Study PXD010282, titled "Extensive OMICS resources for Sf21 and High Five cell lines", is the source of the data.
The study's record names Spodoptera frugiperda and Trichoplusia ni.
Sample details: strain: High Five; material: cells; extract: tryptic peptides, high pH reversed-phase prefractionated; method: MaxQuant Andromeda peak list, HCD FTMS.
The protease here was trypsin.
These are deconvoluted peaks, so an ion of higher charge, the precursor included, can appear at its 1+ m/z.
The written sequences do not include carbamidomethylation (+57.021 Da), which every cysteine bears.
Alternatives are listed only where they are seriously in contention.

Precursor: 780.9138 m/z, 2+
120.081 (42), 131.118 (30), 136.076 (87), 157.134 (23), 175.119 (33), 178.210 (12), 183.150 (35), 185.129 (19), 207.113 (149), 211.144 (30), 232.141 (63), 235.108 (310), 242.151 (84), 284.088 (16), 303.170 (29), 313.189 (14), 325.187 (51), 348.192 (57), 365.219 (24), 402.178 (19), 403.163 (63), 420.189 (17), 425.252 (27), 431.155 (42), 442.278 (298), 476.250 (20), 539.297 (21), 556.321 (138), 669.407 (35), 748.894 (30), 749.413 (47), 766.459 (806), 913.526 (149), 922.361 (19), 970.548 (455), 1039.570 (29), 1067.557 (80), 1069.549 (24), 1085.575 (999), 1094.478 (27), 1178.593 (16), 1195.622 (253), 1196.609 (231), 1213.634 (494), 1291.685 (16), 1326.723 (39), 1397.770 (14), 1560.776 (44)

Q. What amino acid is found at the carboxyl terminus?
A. R, that is, arginine.

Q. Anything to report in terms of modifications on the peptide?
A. Yes. To be listed: deamidation on N5.

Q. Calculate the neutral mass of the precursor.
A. Mass (neutral) 1559.813 Da, computed as (m/z − 1.00728) × 2.

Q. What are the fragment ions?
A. 1085.58 -> y10, 766.46 -> y7, 1213.63 -> y11, 970.55 -> y9, 235.11 -> b2, 442.28 -> y4, 1196.61 -> y11-NH3, 207.11 -> a2, 913.53 -> y8, 556.32 -> y5, 136.08 -> imm. Y, 242.15 -> internal IQ, 232.14 -> y2, 348.19 -> b3, 325.19 -> internal PLN, 120.08 -> imm. F, 1326.72 -> y12, 669.41 -> y6, 183.15 -> internal PL-CO, 175.12 -> y1, 211.14 -> internal PL, 425.25 -> y4-NH3, 157.13 -> internal AI-CO, 539.30 -> y5-NH3, 476.25 -> b4, 185.13 -> internal AI, 313.19 -> internal AIQ

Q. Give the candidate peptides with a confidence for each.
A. YAIQN[Deamidated]GFPLNPIGR
Match probability: 99%
Other contenders: none in contention

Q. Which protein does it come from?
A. ADP-ribose pyrophosphatase, mitochondrial (LOC113498801, A0A7E5W364, Trichoplusia ni), residues 81 to 94.